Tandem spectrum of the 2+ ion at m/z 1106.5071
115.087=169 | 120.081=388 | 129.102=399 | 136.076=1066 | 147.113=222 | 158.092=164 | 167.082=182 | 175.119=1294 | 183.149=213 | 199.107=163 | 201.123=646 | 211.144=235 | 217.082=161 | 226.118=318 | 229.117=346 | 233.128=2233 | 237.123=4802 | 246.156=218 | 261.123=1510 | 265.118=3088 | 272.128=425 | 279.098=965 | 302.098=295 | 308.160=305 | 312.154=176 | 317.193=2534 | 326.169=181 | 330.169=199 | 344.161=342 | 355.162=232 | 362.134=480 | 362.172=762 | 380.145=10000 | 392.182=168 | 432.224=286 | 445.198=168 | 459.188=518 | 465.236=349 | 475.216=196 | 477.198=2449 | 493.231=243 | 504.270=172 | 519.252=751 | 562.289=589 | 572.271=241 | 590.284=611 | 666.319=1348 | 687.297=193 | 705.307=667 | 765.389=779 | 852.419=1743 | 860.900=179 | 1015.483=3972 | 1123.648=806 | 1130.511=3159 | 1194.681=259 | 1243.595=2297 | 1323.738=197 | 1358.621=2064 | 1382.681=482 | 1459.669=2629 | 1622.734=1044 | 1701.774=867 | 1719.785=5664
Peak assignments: y_1 = 175.119, y_2 = 246.156, y_3 = 317.193, y_4 = 432.224, y_5 = 519.252, y_6 = 666.319, y_7 = 765.389, y_8 = 852.419, y_9 = 1015.483, y_10 = 1130.511, y_11 = 1243.595, y_12 = 1358.621, y_13 = 1459.669, y_14 = 1622.734, y_15 = 1719.785, b_2 = 265.118, b_3 = 380.145, b_4 = 493.231, b_5 = 590.284, y_1-NH3 = 158.092, y_15-H2O = 1701.774, b_3-H2O = 362.134, b_4-H2O = 475.216, b_5-H2O = 572.271, a_2 = 237.123, a_4 = 465.236, a_5 = 562.289, internal LP-CO = 183.149, internal DL-CO = 201.123, internal LP = 211.144, internal TD = 217.082, internal DL = 229.117, internal PY-CO = 233.128, internal PY = 261.123, internal YD = 279.098, internal DLP = 326.169, internal PYT-H2O = 344.161, internal PYT = 362.172, internal YDL = 392.182, internal PYTD = 477.198, internal PYTDID = 705.307, imm. F = 120.081, imm. Y = 136.076
Candidates, best first:
1) TYDLPYTDIDYSVFSDAAR: 0.99
Modifications: none | Theoretical neutral mass: 2211.0008 Da | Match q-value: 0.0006 | Protein: GPI alpha-1,4-mannosyltransferase I, catalytic subunit (LOC118277036, A0A9R0EQL9) | Position in protein: 36-54 | Protein's organism: Spodoptera frugiperda | Residues whose order the peaks leave open: T1-Y2

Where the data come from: Organisms in this study: Spodoptera frugiperda and Trichoplusia ni. Conditions of this sample: strain: Sf21; material: cells; extract: tryptic peptides, high pH reversed-phase prefractionated; method: MaxQuant Andromeda peak list, HCD FTMS. The peptides come from proteins digested with trypsin. Charge deconvolution was applied to those fragments whose charge was readable.